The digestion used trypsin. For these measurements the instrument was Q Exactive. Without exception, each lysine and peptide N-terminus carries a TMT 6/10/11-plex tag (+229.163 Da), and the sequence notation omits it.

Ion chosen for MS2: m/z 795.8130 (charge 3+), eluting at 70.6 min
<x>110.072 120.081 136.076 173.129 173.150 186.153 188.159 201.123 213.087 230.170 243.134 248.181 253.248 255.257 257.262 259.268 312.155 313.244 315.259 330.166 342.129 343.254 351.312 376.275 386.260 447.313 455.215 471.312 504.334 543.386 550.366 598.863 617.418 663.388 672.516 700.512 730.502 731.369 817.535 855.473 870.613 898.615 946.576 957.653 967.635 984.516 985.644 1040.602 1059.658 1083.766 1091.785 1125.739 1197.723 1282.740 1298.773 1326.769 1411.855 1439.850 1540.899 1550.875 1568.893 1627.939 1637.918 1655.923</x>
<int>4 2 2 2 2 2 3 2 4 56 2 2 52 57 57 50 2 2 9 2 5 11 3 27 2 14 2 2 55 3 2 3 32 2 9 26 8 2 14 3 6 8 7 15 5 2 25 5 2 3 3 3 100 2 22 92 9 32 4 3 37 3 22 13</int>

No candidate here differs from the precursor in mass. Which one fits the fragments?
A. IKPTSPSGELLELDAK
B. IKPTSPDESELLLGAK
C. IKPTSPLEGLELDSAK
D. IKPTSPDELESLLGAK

(D)
b and y ions matched in the spectrum: 6 for A, 13 for B, 6 for C and 17 for D.

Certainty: 99%
Identified fragments: 1197.72 = b7; 1326.77 = b8; 230.17 = cleaved tag; 504.33 = y3; 1568.89 = b10; 1439.85 = b9; 617.42 = y4; 376.28 = y1; 700.51 = b2; 985.64 = b5; 1637.92 = b11-H2O; 1298.77 = a8; 957.65 = a5; 817.54 = y6; 447.31 = y2; 1655.92 = b11; 343.25 = b1; 672.52 = a2; 1411.86 = a9; 315.26 = a1; 730.50 = y5; 898.62 = b4; 946.58 = y7; 870.61 = a4; 342.13 = internal PDE; 967.64 = b5-H2O; 213.09 = internal PD; 1540.90 = a10; 1627.94 = a11; 1550.88 = b10-H2O; 243.13 = internal EL; 330.17 = internal LES; 312.16 = internal LES-H2O; 173.13 = internal SL-CO; 455.22 = internal PDEL; 1059.66 = y8; 201.12 = internal SL